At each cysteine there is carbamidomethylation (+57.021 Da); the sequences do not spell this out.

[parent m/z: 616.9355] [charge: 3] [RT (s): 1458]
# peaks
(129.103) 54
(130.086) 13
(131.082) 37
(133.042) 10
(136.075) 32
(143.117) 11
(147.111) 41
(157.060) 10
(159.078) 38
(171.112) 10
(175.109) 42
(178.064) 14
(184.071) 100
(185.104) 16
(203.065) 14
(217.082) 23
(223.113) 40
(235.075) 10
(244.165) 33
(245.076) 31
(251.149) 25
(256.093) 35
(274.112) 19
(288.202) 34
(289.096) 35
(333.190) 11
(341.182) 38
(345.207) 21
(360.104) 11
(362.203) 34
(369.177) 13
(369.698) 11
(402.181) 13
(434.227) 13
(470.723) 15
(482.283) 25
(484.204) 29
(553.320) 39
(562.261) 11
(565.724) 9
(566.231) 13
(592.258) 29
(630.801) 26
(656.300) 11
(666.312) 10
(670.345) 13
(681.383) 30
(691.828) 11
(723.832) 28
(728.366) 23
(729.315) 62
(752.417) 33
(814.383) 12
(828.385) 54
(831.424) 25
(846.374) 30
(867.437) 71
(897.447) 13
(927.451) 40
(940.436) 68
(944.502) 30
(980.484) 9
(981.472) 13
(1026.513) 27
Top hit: ASDEDASM[Oxidation]VVVHDDAGSK [confident]
Elemental formula: C73H117N21O33S
Monoisotopic mass: 1847.7843 Da
Precursor error: +0.2 ppm
Intensity explained: 32%
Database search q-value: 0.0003
Precursor neutral mass: 1847.785 Da
Order taken from the database: A1-S2, D3-E4, S7-M8, A15-S17
Fragment matches: y1-H2O 129.103 | y1-NH3 130.086 | a2 131.082 | y1 147.111 | b2 159.078 | b3-H2O 256.093 | DED internal 360.104 | y4 362.203 | y6 592.258 | y12 2+ 630.801 | y13 2+ 666.312 | y14-CH4SO 2+ 691.828 | y14 2+ 723.832 | y7 729.315 | y8 828.385 | y9 927.451 | y10 1026.513

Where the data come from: The biological material was derived from Musa AAB Group. Fruit pulp proteomes of two plantain banana cultivars were followed from bunch emergence to maturity to study starch and sugar synthesis and breakdown. Five plants per cultivar were sampled repeatedly, one fruit per plant, at successive weeks after bunch emergence (6 to 12 weeks analysed by proteomics), combined with metabolite quantification and flux modelling. Peptides were generated by digestion with trypsin. MS instrument: Q Exactive.